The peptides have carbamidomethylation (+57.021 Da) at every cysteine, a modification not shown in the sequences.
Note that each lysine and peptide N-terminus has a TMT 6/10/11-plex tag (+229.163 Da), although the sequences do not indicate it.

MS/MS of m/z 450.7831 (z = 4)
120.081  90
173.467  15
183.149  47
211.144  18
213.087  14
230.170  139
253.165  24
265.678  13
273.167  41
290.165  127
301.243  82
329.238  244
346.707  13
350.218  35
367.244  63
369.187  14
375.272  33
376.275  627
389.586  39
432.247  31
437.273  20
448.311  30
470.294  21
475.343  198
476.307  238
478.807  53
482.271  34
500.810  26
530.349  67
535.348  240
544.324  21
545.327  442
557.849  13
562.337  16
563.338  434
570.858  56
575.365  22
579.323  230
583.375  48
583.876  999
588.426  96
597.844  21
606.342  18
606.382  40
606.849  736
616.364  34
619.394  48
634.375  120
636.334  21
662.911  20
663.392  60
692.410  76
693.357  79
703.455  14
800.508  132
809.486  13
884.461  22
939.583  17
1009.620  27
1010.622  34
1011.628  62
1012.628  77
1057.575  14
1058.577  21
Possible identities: {"VFSAPIRPDIVK": "confident"}
Modifications: only the fixed ones | Monoisotopic mass: 1799.1075 Da | Error: -2.3 ppm | Matched intensity: 86% | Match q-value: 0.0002 | Protein: 60S ribosomal protein L4-like protein (CTHT_0061540, G0SFC3) | Protein's organism: Chaetomium thermophilum | Residues the ladder does not order: none
Identified fragments: 120.081 -> imm F; 183.149 -> internal PI-CO; 211.144 -> internal PI; 213.087 -> internal PD; 230.170 -> cleaved tag; 301.243 -> a1; 329.238 -> b1; 367.244 -> internal PIR; 369.187 -> internal RPD; 376.275 -> y1; 389.586 -> y8 3+; 448.311 -> a2; 470.294 -> y6-NH3 2+; 475.343 -> y2; 476.307 -> b2; 478.807 -> y6 2+; 482.271 -> internal IRPD; 500.810 -> b7 2+; 535.348 -> y7 2+; 545.327 -> b3-H2O; 563.338 -> b3; 575.365 -> y8-NH3 2+; 579.323 -> internal PIRPD; 583.876 -> y8 2+; 588.426 -> y3; 597.844 -> b9-H2O 2+; 606.382 -> a4; 606.849 -> b9 2+; 616.364 -> b4-H2O; 619.394 -> y9 2+; 634.375 -> b4; 662.911 -> y10 2+; 663.392 -> b10 2+; 692.410 -> internal PIRPDI; 703.455 -> y4; 800.508 -> y5; 939.583 -> y6-NH3

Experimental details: This sample is of Thermochaetoides thermophila origin. Sample conditions: strain: CGMCC 3.17990; material: mycelium; medium: CCM medium; time: 3 days growth; temperature: 30, 50 and 55 °C mixed in one TMT set; fraction: 10. Proteins were digested with trypsin. The mass spectrometer used was Q Exactive Plus, with HCD as the fragmentation method.